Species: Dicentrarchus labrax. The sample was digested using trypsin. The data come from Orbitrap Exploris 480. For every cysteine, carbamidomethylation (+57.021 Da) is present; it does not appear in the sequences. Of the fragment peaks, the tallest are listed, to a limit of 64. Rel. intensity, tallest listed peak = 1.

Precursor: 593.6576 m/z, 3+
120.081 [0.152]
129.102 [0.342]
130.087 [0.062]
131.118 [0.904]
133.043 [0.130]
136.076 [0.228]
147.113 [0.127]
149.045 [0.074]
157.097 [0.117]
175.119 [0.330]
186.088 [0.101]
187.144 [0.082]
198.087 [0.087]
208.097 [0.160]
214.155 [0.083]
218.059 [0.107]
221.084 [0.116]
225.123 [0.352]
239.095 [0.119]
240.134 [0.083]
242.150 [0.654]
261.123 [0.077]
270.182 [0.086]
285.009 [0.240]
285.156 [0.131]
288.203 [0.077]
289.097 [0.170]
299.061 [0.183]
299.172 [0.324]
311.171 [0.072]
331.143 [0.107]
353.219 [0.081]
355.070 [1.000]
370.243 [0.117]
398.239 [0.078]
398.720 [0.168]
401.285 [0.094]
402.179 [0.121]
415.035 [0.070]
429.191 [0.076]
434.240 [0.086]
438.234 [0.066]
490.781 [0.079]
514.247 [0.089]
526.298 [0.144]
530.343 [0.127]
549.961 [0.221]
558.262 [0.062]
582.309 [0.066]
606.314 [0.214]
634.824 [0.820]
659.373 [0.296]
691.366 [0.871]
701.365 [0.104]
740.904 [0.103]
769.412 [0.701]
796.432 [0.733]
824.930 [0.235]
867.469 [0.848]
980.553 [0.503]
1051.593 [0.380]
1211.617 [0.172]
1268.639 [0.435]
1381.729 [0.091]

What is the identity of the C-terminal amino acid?
It is arginine (R).

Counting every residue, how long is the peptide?
Number of residues: 16.

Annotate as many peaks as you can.
129.102 internal GV-CO; 133.043 imm. C(cam); 157.097 internal GV; 175.119 y1; 186.088 internal QG; 214.155 a2; 218.059 internal GC; 225.123 b2-NH3; 242.150 b2; 270.182 internal GVL; 285.156 internal QGV; 288.203 y2; 289.097 internal GCA; 299.172 b3; 331.143 internal LGC; 370.243 a4; 398.239 b4; 398.720 y6++; 401.285 y3; 402.179 internal LGCA; 434.240 y7++; 490.781 y8++; 526.298 y9++; 606.314 y10++; 634.824 y11++; 659.373 y5; 691.366 y12++; 740.904 y13++; 769.412 y14++; 796.432 y6; 824.930 y15-NH3++; 867.469 y7; 980.553 y8; 1051.593 y9; 1211.617 y10; 1268.639 y11; 1381.729 y12

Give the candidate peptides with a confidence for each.
LQGVLGCALAHEEIIR, secure, 99%

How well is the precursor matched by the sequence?
The calculated m/z equals 593.6576; accordingly, the error equals 0.0 ppm.

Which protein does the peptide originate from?
PLA2c domain-containing protein (LOC127356989, A0A8C4P078), residues 266 to 281.

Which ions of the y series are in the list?
y1, y2, y3, y5, y6, y7, y8, y9, y10, y11, y12, y13 and y14.